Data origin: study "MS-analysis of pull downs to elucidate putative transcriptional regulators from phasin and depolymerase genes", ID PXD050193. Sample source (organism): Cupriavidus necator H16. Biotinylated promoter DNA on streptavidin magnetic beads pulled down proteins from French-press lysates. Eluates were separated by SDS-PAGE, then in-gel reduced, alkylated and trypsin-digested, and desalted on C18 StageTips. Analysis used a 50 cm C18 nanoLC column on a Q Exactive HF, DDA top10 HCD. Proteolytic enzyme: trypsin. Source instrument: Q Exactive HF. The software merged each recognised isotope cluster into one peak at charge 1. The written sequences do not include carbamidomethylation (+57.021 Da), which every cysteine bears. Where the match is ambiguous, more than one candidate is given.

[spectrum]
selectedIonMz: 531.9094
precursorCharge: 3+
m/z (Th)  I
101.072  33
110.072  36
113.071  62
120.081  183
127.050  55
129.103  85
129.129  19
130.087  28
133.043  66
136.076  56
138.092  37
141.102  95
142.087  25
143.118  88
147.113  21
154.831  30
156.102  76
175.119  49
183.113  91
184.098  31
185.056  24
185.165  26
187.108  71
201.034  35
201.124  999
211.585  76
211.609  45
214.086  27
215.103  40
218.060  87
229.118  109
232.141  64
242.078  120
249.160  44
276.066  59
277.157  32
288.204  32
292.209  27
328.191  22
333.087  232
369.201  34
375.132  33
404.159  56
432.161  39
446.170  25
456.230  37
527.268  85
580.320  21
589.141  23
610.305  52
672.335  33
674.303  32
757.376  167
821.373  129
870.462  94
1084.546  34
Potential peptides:
1. DLGCDVIFM(ox)ASHGR, 0.99
PTMs: oxidation on M9; Molecular formula: C66H104N20O22S2; Calculated monoisotopic mass: 1592.7075 Da; Mass error: -0.7 ppm; Explained intensity: 63%; Backbone bonds with an ion: 9 of 13; Protein: Universal stress protein (H16_A1211, Q0KCB9); Residues: 104-117; Taxon: Cupriavidus necator
Ion assignments: {"immonium H": 110.072, "immonium F": 120.081, "immonium C(cam)": 133.043, "y1": 175.119, "internal DV-28": 187.108, "a2": 201.124, "internal DV": 215.103, "internal GC": 218.060, "b2": 229.118, "y2": 232.141, "internal CD": 276.066, "internal GCD": 333.087, "y3": 369.201, "internal CDV": 375.132, "b4": 446.170, "y4": 456.230, "y5": 527.268, "y6-64": 610.305, "y6": 674.303, "y7-64": 757.376, "y7": 821.373, "y8-64": 870.462}